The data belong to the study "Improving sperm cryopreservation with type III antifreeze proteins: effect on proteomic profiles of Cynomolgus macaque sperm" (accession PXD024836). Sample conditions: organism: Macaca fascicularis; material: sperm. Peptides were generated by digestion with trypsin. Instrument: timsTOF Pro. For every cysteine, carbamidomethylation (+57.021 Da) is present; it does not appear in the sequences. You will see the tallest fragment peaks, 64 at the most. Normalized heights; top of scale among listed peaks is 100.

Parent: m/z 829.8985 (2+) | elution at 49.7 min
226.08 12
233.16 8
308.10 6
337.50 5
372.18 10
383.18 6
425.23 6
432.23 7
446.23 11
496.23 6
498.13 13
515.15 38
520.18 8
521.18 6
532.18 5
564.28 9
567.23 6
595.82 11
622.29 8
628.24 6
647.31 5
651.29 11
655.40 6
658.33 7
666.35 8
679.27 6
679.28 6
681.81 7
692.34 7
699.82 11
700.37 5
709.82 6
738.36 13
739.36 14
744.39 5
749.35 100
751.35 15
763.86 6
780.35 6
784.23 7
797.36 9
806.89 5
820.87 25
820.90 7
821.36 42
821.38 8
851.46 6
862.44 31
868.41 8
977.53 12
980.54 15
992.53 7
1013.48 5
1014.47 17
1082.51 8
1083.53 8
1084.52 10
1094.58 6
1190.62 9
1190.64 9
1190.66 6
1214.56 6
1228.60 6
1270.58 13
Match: FLQGMGYIPSASMTR [85%]
Elemental formula: C73H115N19O21S2 | Monoisotopic mass: 1657.7956 Da | Intensity explained: 30% | Bonds covered: 6 of 14 | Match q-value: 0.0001 | Precursor neutral mass: 1657.782 Da | Specificity: one end was not made by the enzyme | Residues whose order the peaks leave open: F1-L2, G6-Y7, P9-R15
Interpreted peaks: [(749.35, "y7"), (862.44, "y8"), (1270.58, "y12"), (699.82, "y13++"), (446.23, "b4"), (372.18, "b3-NH3"), (797.36, "b7"), (233.16, "a2"), (821.38, "precursor-NH3++"), (1082.51, "y10"), (820.90, "precursor-H2O++")]